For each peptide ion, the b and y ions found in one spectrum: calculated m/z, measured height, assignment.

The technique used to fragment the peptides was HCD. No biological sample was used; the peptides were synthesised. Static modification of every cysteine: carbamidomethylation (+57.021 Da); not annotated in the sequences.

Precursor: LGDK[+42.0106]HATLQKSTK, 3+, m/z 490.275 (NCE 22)
147.113=50 [y1]
171.113=70 [b2]
286.140=50 [b3]
297.156=50 [b5++]
332.674=70 [b6++]
335.193=30 [y3]
352.719=20 [y6++]
383.198=70 [b7++]
403.243=30 [y7++]
438.761=90 [y8++]
439.740=10 [b8++]
463.287=30 [y4]
507.291=40 [y9++]
567.817=10 [b10++]
591.346=50 [y5]
592.343=190 [y10++]
593.304=50 [b5]
611.333=20 [b11++]
649.857=300 [y11++]
661.857=40 [b12++]
664.341=10 [b6]
678.367=999 [y12++]
704.430=50 [y6]
765.389=20 [b7]
805.478=50 [y7]
876.515=20 [y8]

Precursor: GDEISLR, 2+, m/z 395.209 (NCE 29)
173.056=300 [b2]
175.119=270 [y1]
288.203=100 [y2]
302.098=120 [b3]
375.235=999 [y3]
488.319=599 [y4]
617.362=420 [y5]
732.389=10 [y6]

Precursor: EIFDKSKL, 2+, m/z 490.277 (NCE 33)
132.102=270 [y1]
243.134=180 [b2]
260.197=160 [y2]
347.229=250 [y3]
369.213=270 [y6++]
424.729=120 [b7++]
425.755=80 [y7++]
475.324=330 [y4]
590.351=380 [y5]
737.419=999 [y6]
848.451=130 [b7]

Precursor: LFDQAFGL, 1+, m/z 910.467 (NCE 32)
189.123=150 [y2]
261.160=999 [b2]
336.192=220 [y3]
376.187=809 [b3]
407.229=40 [y4]
504.245=519 [b4]
575.282=969 [b5]
722.351=90 [b6]
779.372=40 [b7]

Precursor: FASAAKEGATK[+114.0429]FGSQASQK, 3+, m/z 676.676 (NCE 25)
147.113=40 [y1]
219.113=290 [b2]
275.171=20 [y2]
306.145=70 [b3]
362.203=60 [y3]
377.182=20 [b4]
426.714=30 [y8++]
433.241=40 [y4]
448.219=40 [b5]
547.783=90 [y9++]
561.299=30 [y5]
588.804=100 [b11++]
598.307=110 [y10++]
633.826=10 [y11++]
648.331=120 [y6]
662.338=100 [y12++]
690.849=20 [b13++]
705.357=450 [b7]
726.857=20 [y13++]
734.365=20 [b14++]
762.378=20 [b8]
790.905=80 [y14++]
798.394=20 [b15++]
826.424=200 [y15++]
833.415=90 [b9]
833.913=20 [b16++]
852.421=400 [y8]
861.942=160 [y16++]
877.429=30 [b17++]
905.458=999 [y17++]
934.463=70 [b10]
940.977=190 [y18++]
941.458=190 [b18++]
1094.559=30 [y9]
1176.601=20 [b11]
1195.607=10 [y10]
1323.669=10 [b12]
1452.708=10 [y13]

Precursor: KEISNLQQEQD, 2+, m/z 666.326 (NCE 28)
134.045=90 [y1]
258.145=90 [b2]
262.103=839 [y2]
343.198=40 [b6++]
371.229=729 [b3]
391.146=190 [y3]
407.227=150 [b7++]
458.261=200 [b4]
471.256=240 [b8++]
519.205=290 [y4]
535.777=460 [b9++]
572.304=270 [b5]
599.807=120 [b10++]
647.263=190 [y5]
685.388=709 [b6]
760.347=80 [y6]
813.446=999 [b7]
941.505=719 [b8]
961.422=80 [y8]
1070.548=809 [b9]
1074.506=30 [y9]

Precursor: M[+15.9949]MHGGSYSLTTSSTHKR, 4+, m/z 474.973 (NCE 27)
175.119=80 [y1]
303.214=20 [y2]
306.498=30 [y8+++]
314.680=20 [y5++]
344.193=20 [y9+++]
358.196=120 [y6++]
390.644=20 [b7++]
408.720=290 [y7++]
416.142=20 [b3]
434.160=90 [b8++]
440.273=30 [y3]
459.244=999 [y8++]
490.702=20 [b9++]
515.786=390 [y9++]
530.185=20 [b5]
541.226=20 [b10++]
559.302=500 [y10++]
617.217=120 [b6]
628.353=60 [y5]
640.833=40 [y11++]
678.782=10 [b13++]
715.385=130 [y6]
780.280=70 [b7]
816.432=70 [y7]
867.312=120 [b8]
917.480=50 [y8]
980.396=10 [b9]

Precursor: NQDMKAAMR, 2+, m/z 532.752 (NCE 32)
175.119=220 [y1]
243.109=420 [b2]
288.668=50 [y5++]
306.159=90 [y2]
354.188=100 [y6++]
358.136=280 [b3]
377.197=190 [y3]
411.702=170 [y7++]
448.234=669 [y4]
475.731=190 [y8++]
489.176=40 [b4]
576.329=400 [y5]
707.369=430 [y6]
759.345=50 [b7]
822.396=999 [y7]
950.455=40 [y8]

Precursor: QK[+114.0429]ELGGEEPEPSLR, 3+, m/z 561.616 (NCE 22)
236.648=60 [y4++]
349.695=999 [y6++]
371.204=20 [b2]
375.235=10 [y3]
414.217=40 [y7++]
428.712=120 [b7++]
472.288=410 [y4]
493.233=310 [b8++]
500.246=10 [b3]
541.759=30 [b9++]
601.330=60 [y5]
606.281=50 [b10++]
613.330=30 [b4]
670.352=30 [b5]
698.383=969 [y6]
727.373=40 [b6]
827.426=60 [y7]
856.416=170 [b7]
985.458=320 [b8]
1211.554=10 [b10]

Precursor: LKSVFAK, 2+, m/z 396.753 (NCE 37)
147.113=739 [y1]
218.150=899 [y2]
242.186=100 [b2]
329.218=40 [b3]
340.211=40 [y6++]
365.218=999 [y3]
464.287=160 [y4]
551.319=829 [y5]
679.414=240 [y6]

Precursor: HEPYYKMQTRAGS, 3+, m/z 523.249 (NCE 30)
267.109=849 [b2]
310.162=20 [y6++]
375.682=30 [y7++]
390.210=120 [y4]
439.729=80 [y8++]
475.215=40 [b7++]
491.257=260 [y5]
521.261=100 [y9++]
527.225=60 [b4]
539.245=20 [b8++]
602.793=90 [y10++]
619.316=270 [y6]
651.319=999 [y11++]
690.288=120 [b5]
715.840=60 [y12++]
750.356=290 [y7]
878.451=110 [y8]
1041.515=90 [y9]

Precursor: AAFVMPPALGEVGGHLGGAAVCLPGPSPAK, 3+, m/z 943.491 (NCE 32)
143.081=25 [b2]
147.113=13 [y1]
290.150=708 [b3]
315.203=114 [y3]
389.218=430 [b4]
499.287=63 [y5]
520.259=76 [b5]
556.309=38 [y6]
617.312=13 [b6]
653.362=455 [y7]
766.446=63 [y8]
872.962=13 [y19++]
926.476=76 [y9]
965.994=51 [y21++]
1022.536=38 [y22++]
1025.545=38 [y10]
1058.054=38 [y23++]
1096.582=51 [y11]
1106.581=152 [y24++]
1155.107=999 [y25++]
1167.619=13 [y12]
1220.627=139 [y26++]
1224.641=38 [y13]
1270.162=13 [y27++]
1281.662=126 [y14]
1394.746=38 [y15]
1531.805=25 [y16]
1645.848=38 [y18]
1744.916=13 [y19]

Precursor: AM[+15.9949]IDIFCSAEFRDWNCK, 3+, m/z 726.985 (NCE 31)
147.113=67 [y1]
219.080=988 [b2]
307.143=180 [y2]
332.164=101 [b3]
421.186=90 [y3]
447.191=191 [b4]
560.275=34 [b5]
607.266=168 [y4]
613.275=34 [y9++]
656.791=112 [y10++]
722.293=34 [y5]
736.806=359 [y11++]
810.340=876 [y12++]
866.882=449 [y13++]
867.374=404 [b7]
878.394=56 [y6]
924.396=876 [y14++]
980.938=999 [y15++]
1025.462=112 [y7]
1154.505=67 [y8]
1225.542=67 [y9]
1312.574=146 [y10]
1472.604=101 [y11]
1619.673=34 [y12]